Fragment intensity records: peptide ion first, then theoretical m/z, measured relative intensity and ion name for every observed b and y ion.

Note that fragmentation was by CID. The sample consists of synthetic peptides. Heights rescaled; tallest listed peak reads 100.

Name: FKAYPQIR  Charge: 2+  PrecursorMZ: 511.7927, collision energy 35
mass_to_charge=175.12 | rel=2 | ion=y1
mass_to_charge=257.16 | rel=1 | ion=y4(2+)
mass_to_charge=276.17 | rel=29 | ion=b2
mass_to_charge=288.20 | rel=1 | ion=y2
mass_to_charge=304.17 | rel=1 | ion=b5(2+)
mass_to_charge=338.69 | rel=1 | ion=y5(2+)
mass_to_charge=347.21 | rel=9 | ion=b3
mass_to_charge=368.19 | rel=1 | ion=b6(2+)
mass_to_charge=374.21 | rel=1 | ion=y6(2+)
mass_to_charge=416.26 | rel=1 | ion=y3
mass_to_charge=424.74 | rel=1 | ion=b7(2+)
mass_to_charge=438.26 | rel=10 | ion=y7(2+)
mass_to_charge=607.32 | rel=1 | ion=b5
mass_to_charge=676.38 | rel=27 | ion=y5
mass_to_charge=735.38 | rel=1 | ion=b6
mass_to_charge=747.41 | rel=100 | ion=y6
mass_to_charge=848.47 | rel=2 | ion=b7
mass_to_charge=875.51 | rel=1 | ion=y7

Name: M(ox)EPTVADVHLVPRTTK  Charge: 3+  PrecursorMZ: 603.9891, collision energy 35
mass_to_charge=175.11 | rel=1 | ion=y3(2+)
mass_to_charge=248.16 | rel=1 | ion=y2
mass_to_charge=253.16 | rel=1 | ion=y4(2+)
mass_to_charge=277.09 | rel=6 | ion=b2
mass_to_charge=301.68 | rel=1 | ion=y5(2+)
mass_to_charge=349.21 | rel=1 | ion=y3
mass_to_charge=351.22 | rel=1 | ion=y6(2+)
mass_to_charge=374.14 | rel=1 | ion=b3
mass_to_charge=475.19 | rel=1 | ion=b4
mass_to_charge=476.29 | rel=1 | ion=y8(2+)
mass_to_charge=498.73 | rel=1 | ion=b9(2+)
mass_to_charge=505.31 | rel=1 | ion=y4
mass_to_charge=525.82 | rel=14 | ion=y9(2+)
mass_to_charge=555.27 | rel=2 | ion=b10(2+)
mass_to_charge=574.25 | rel=1 | ion=b5
mass_to_charge=618.86 | rel=2 | ion=y11(2+)
mass_to_charge=645.29 | rel=1 | ion=b6
mass_to_charge=653.33 | rel=1 | ion=b12(2+)
mass_to_charge=668.39 | rel=2 | ion=y12(2+)
mass_to_charge=701.43 | rel=2 | ion=y6
mass_to_charge=718.91 | rel=3 | ion=y13(2+)
mass_to_charge=731.38 | rel=1 | ion=b13(2+)
mass_to_charge=760.32 | rel=3 | ion=b7
mass_to_charge=767.44 | rel=100 | ion=y14(2+)
mass_to_charge=781.90 | rel=1 | ion=b14(2+)
mass_to_charge=814.51 | rel=2 | ion=y7
mass_to_charge=831.96 | rel=1 | ion=y15(2+)
mass_to_charge=832.43 | rel=1 | ion=b15(2+)
mass_to_charge=859.39 | rel=1 | ion=b8
mass_to_charge=951.57 | rel=1 | ion=y8
mass_to_charge=996.45 | rel=1 | ion=b9
mass_to_charge=1050.64 | rel=1 | ion=y9
mass_to_charge=1109.53 | rel=1 | ion=b10
mass_to_charge=1165.67 | rel=1 | ion=y10

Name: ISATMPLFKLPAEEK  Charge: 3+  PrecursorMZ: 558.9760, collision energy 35
mass_to_charge=201.12 | rel=10 | ion=b2
mass_to_charge=272.16 | rel=1 | ion=b3
mass_to_charge=276.16 | rel=3 | ion=y2
mass_to_charge=287.15 | rel=1 | ion=y5(2+)
mass_to_charge=343.69 | rel=1 | ion=y6(2+)
mass_to_charge=373.21 | rel=1 | ion=b4
mass_to_charge=405.20 | rel=1 | ion=y3
mass_to_charge=407.74 | rel=1 | ion=y7(2+)
mass_to_charge=476.24 | rel=1 | ion=y4
mass_to_charge=481.27 | rel=1 | ion=y8(2+)
mass_to_charge=495.28 | rel=1 | ion=b9(2+)
mass_to_charge=504.25 | rel=1 | ion=b5
mass_to_charge=537.81 | rel=1 | ion=y9(2+)
mass_to_charge=551.82 | rel=1 | ion=b10(2+)
mass_to_charge=573.29 | rel=3 | ion=y5
mass_to_charge=586.34 | rel=5 | ion=y10(2+)
mass_to_charge=601.30 | rel=1 | ion=b6
mass_to_charge=651.86 | rel=8 | ion=y11(2+)
mass_to_charge=686.37 | rel=1 | ion=y6
mass_to_charge=700.39 | rel=2 | ion=b13(2+)
mass_to_charge=702.38 | rel=16 | ion=y12(2+)
mass_to_charge=714.39 | rel=1 | ion=b7
mass_to_charge=737.90 | rel=90 | ion=y13(2+)
mass_to_charge=764.91 | rel=1 | ion=b14(2+)
mass_to_charge=781.42 | rel=100 | ion=y14(2+)
mass_to_charge=814.47 | rel=1 | ion=y7
mass_to_charge=861.45 | rel=1 | ion=b8
mass_to_charge=989.55 | rel=1 | ion=b9
mass_to_charge=1102.63 | rel=1 | ion=b10
mass_to_charge=1171.67 | rel=1 | ion=y10
mass_to_charge=1199.69 | rel=1 | ion=b11

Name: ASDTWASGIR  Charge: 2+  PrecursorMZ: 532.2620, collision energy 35
mass_to_charge=159.08 | rel=2 | ion=b2
mass_to_charge=175.12 | rel=8 | ion=y1
mass_to_charge=252.15 | rel=1 | ion=y5(2+)
mass_to_charge=274.10 | rel=5 | ion=b3
mass_to_charge=288.20 | rel=7 | ion=y2
mass_to_charge=345.19 | rel=30 | ion=y6(2+)
mass_to_charge=345.22 | rel=30 | ion=y3
mass_to_charge=375.15 | rel=29 | ion=b4
mass_to_charge=395.71 | rel=2 | ion=y7(2+)
mass_to_charge=432.26 | rel=53 | ion=y4
mass_to_charge=453.23 | rel=6 | ion=y8(2+)
mass_to_charge=496.74 | rel=5 | ion=y9(2+)
mass_to_charge=503.29 | rel=100 | ion=y5
mass_to_charge=561.23 | rel=36 | ion=b5
mass_to_charge=632.27 | rel=24 | ion=b6
mass_to_charge=689.37 | rel=61 | ion=y6
mass_to_charge=719.30 | rel=13 | ion=b7
mass_to_charge=776.32 | rel=4 | ion=b8
mass_to_charge=790.42 | rel=20 | ion=y7
mass_to_charge=889.41 | rel=15 | ion=b9
mass_to_charge=905.45 | rel=21 | ion=y8
mass_to_charge=992.48 | rel=1 | ion=y9

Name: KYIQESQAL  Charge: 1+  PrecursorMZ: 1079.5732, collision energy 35
mass_to_charge=331.20 | rel=1 | ion=y3
mass_to_charge=405.25 | rel=4 | ion=b3
mass_to_charge=418.23 | rel=1 | ion=y4
mass_to_charge=533.31 | rel=5 | ion=b4
mass_to_charge=547.27 | rel=1 | ion=y5
mass_to_charge=662.35 | rel=18 | ion=b5
mass_to_charge=675.33 | rel=8 | ion=y6
mass_to_charge=749.38 | rel=18 | ion=b6
mass_to_charge=788.41 | rel=4 | ion=y7
mass_to_charge=877.44 | rel=48 | ion=b7
mass_to_charge=948.48 | rel=100 | ion=b8
mass_to_charge=951.48 | rel=3 | ion=y8